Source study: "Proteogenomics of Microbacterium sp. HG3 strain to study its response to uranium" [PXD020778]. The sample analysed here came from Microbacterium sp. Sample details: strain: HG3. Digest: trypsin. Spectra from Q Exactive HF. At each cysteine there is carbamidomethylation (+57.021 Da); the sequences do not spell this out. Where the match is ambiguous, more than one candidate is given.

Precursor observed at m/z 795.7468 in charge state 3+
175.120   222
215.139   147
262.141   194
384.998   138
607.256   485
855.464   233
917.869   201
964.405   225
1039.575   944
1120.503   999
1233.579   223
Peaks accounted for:
y2 +DK: 262.141
y5 +SEE: 607.256
y8 +DEL: 964.405
y10 +GV: 1120.503
y11 +L: 1233.579
b7: 855.464
b9 +IA: 1039.575
Call: NKELQEIIAILGVDELSEEDK (good, 90%)
Modified residues: none; Molecular formula: C103H173N25O39; Calculated monoisotopic mass: 2384.2323 Da; Precursor mass error: -5.7 ppm; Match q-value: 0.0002; Neutral mass: 2384.219 Da; Order taken from the database: N1-I7, I8-A9, G12-V13, D14-L16, S17-E19, D20-K21